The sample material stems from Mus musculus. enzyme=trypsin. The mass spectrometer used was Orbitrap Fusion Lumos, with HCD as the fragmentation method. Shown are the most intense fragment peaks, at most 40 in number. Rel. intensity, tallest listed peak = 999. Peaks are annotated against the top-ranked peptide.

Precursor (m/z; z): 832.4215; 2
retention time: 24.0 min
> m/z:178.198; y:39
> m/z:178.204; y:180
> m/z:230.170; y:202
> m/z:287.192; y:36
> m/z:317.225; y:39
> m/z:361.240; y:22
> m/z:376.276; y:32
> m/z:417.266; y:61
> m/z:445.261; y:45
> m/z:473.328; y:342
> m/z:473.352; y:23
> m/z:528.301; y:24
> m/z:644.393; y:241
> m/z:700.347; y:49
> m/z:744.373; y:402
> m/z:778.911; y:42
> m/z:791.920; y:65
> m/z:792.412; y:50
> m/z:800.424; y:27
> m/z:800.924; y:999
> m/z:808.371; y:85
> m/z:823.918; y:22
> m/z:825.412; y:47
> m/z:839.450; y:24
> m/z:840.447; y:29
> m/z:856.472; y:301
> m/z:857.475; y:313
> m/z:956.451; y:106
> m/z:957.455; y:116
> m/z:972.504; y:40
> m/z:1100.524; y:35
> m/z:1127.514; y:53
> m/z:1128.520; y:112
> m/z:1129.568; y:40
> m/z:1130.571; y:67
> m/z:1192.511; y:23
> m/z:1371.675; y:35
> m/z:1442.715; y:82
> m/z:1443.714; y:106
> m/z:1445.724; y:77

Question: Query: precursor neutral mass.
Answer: The value is 1662.828 Da, the product of (m/z − 1.00728) and 2.

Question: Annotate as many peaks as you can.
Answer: 230.170 -> tag ion; 287.192 -> b1; 376.276 -> y1; 417.266 -> a3; 445.261 -> b3; 473.328 -> y2; 528.301 -> b4-CH4SO; 644.393 -> y4; 744.373 -> b6-CH4SO; 800.424 -> p-CH4SO^2; 808.371 -> b6; 839.450 -> y6-NH3; 856.472 -> y6; 857.475 -> y6 M+1; 956.451 -> b8-CH4SO; 957.455 -> b8-CH4SO M+1; 1127.514 -> b10-CH4SO

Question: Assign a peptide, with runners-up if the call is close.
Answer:
1) [TMT6plex]-GGTM[Oxidation]TDPDGNPK[TMT6plex] 0.98

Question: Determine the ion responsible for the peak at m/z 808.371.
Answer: m/z 808.371 corresponds to b6, i.e. the first 6 residues (GGTMTD), charge 1+.